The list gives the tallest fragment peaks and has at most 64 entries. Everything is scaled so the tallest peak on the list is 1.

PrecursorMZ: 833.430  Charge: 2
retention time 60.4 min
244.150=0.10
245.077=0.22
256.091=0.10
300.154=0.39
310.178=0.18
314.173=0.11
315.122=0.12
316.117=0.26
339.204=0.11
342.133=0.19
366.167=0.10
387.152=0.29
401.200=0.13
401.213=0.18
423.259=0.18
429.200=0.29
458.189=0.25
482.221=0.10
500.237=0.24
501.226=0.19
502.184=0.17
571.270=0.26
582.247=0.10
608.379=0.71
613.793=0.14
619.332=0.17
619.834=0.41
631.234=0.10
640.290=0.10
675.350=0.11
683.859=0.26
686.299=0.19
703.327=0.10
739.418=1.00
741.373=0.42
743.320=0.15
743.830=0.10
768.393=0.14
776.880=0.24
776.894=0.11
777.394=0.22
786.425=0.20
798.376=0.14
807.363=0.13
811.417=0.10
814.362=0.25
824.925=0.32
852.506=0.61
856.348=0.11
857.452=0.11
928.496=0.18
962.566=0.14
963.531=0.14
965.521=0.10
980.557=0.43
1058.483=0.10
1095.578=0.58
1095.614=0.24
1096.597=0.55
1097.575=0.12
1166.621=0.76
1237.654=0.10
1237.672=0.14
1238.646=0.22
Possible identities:
1) LADEAADQIMK(+57.02)LYK	strong, 90%
Molecular formula: C73H120N18O24S
Theoretical neutral mass: 1664.8444 Da
Matched intensity: 61%
Backbone bonds with an ion: 12 of 13
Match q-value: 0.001
Residues the ladder does not order: Y13-K14
Assigned peaks:
- 739.418: y5
- 1166.621: y9
- 608.379: y4
- 852.506: y6
- 1095.578: y8
- 980.557: y7
- 741.373: y12^2
- 300.154: b3
- 824.925: parent-NH3^2
- 429.200: b4
- 387.152: ADEA internal
- 571.270: b6
- 683.859: y11^2
- 316.117: ADE internal
- 814.362: b8
- 500.237: b5
- 245.077: DE internal
- 686.299: b7
- 310.178: y2
- 423.259: y3
- 619.332: y10^2
- 613.793: b11-NH3^2
- 963.531: y7-NH3
- 401.200: a4
- 675.350: y11-NH3^2
- 776.894: y13^2
- 482.221: b5-H2O
- 1058.483: b10
- 1237.654: y10

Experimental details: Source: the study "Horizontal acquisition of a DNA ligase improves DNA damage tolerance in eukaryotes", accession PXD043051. Derived from Adineta vaga. Conditions of this sample: material: whole animal soluble protein extract. Enzyme: trypsin. Instrument: timsTOF Pro.